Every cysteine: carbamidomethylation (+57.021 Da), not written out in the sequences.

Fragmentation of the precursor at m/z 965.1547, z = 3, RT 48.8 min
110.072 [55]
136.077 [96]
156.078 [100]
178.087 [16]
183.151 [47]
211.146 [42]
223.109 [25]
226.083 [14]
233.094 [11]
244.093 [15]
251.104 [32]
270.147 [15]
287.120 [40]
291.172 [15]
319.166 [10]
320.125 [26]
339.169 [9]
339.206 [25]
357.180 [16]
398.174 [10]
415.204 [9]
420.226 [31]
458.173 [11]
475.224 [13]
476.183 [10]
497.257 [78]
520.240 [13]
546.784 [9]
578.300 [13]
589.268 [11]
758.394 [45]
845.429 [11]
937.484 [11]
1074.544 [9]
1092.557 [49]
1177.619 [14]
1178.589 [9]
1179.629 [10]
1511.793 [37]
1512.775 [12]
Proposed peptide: YSSSLSPIQAPNHPPPQPPTQATPLMH [90%]
Mods: none
Backbone bonds with an ion: 6 of 26
Protein match: Rho GTPase-activating protein 17 (ARHGAP17, Q68EM7)
Position in protein: 701-727
Precursor neutral mass: 2892.442 Da
Peak assignments:
y(1) 156.078
y(2) 287.120
y(4) 497.257
y(10) 1092.557
y(10)^2 546.784
y(14) 1511.793
b(2) 251.104
y(10)-H2O 1074.544
b(2)-H2O 233.094
b(3)-H2O 320.125
b(5)-H2O 520.240
a(2) 223.109
int PI-CO 183.151
int PI 211.146
int ATP 270.147
int PIQ 339.206
int PPPQ 420.226
Imm-H 110.072
Imm-Y 136.077

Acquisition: The sample comes from Homo sapiens. Fragment ions were generated by HCD.